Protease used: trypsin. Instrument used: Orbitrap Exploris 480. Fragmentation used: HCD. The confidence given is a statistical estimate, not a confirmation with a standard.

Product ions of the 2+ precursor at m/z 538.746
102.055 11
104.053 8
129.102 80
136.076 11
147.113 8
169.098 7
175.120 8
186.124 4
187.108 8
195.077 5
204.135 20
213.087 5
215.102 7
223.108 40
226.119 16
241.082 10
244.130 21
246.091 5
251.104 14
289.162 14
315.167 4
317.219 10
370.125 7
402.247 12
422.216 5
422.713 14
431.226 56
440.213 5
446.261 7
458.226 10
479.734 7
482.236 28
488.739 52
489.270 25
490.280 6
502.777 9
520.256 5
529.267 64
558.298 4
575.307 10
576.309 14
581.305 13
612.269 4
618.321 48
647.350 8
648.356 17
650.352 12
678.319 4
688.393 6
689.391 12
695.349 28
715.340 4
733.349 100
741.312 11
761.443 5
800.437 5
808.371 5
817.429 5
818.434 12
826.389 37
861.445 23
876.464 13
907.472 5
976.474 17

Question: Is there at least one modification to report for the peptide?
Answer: No.

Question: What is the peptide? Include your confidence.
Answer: SYMNVGYSR (prob. 99%)

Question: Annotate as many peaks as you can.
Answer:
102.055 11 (unassigned)
104.053 8 (imm(M))
129.102 80 (unassigned)
136.076 11 (imm(Y))
147.113 8 (unassigned)
169.098 7 (unassigned)
175.120 8 (y1)
186.124 4 (unassigned)
187.108 8 (unassigned)
195.077 5 (unassigned)
204.135 20 (unassigned)
213.087 5 (unassigned)
215.102 7 (unassigned)
223.108 40 (a2)
226.119 16 (unassigned)
241.082 10 (unassigned)
244.130 21 (unassigned)
246.091 5 (unassigned)
251.104 14 (b2)
289.162 14 (unassigned)
315.167 4 (unassigned)
317.219 10 (unassigned)
370.125 7 (unassigned)
402.247 12 (unassigned)
422.216 5 (unassigned)
422.713 14 (unassigned)
431.226 56 (unassigned)
440.213 5 (unassigned)
446.261 7 (unassigned)
458.226 10 (unassigned)
479.734 7 (unassigned)
482.236 28 (y4)
488.739 52 (unassigned)
489.270 25 (unassigned)
490.280 6 (unassigned)
502.777 9 (unassigned)
520.256 5 (unassigned)
529.267 64 (unassigned)
558.298 4 (unassigned)
575.307 10 (unassigned)
576.309 14 (unassigned)
581.305 13 (y5)
612.269 4 (unassigned)
618.321 48 (unassigned)
647.350 8 (unassigned)
648.356 17 (unassigned)
650.352 12 (unassigned)
678.319 4 (y6-NH3)
688.393 6 (unassigned)
689.391 12 (unassigned)
695.349 28 (y6)
715.340 4 (unassigned)
733.349 100 (unassigned)
741.312 11 (unassigned)
761.443 5 (unassigned)
800.437 5 (unassigned)
808.371 5 (unassigned)
817.429 5 (unassigned)
818.434 12 (unassigned)
826.389 37 (y7)
861.445 23 (unassigned)
876.464 13 (unassigned)
907.472 5 (unassigned)
976.474 17 (unassigned)
Another precursor seems to contribute: QEELEELGK, 2+, precursor 537.77. Ions: y1 147.11, y2 204.14, y3 317.22, y4 446.26, y5 575.31, y6 688.39, y7 817.43